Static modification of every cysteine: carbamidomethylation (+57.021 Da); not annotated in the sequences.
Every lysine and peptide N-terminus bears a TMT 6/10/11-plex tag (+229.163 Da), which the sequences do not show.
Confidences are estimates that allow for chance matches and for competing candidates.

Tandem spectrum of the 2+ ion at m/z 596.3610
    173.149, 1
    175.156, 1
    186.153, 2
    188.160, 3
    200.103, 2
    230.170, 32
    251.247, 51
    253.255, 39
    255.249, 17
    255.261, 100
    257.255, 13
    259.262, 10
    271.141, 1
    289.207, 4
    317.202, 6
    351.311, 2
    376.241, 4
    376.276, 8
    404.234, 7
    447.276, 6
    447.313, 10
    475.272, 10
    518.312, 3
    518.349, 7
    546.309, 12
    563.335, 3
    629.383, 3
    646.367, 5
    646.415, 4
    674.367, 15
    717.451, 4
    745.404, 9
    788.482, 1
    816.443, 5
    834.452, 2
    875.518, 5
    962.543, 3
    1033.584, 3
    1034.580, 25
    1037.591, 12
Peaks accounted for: 376.276 = y1, 447.313 = y2, 518.349 = y3, 646.415 = y4, 717.451 = y5, 788.482 = y6, 875.518 = y7, 317.202 = b1, 404.234 = b2, 475.272 = b3, 546.309 = b4, 674.367 = b5, 745.404 = b6, 816.443 = b7, 629.383 = y4-NH3, 289.207 = a1, 376.241 = a2, 447.276 = a3, 518.312 = a4, 271.141 = int. AAQ, 230.170 = intact tag
Ranking:
1) SSAAQAAK (99%)
Calculated monoisotopic mass: 1190.7025 Da; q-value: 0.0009; Source protein: Far upstream element-binding protein (MGAL_10B027877, A0A8B6FWW3); Residues: 68-75; Measured neutral mass: 1190.707 Da; Order not shown by the fragments: none

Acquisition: Organism(s): Mytilus galloprovincialis. Sample details: run type: fraction series; material: hemocytes; tmt mix: 5 control and 5 Vibrio splendidus infected pools; fraction: high pH fraction 4. Digestion was done with trypsin. Acquisition was done on LTQ Orbitrap Elite.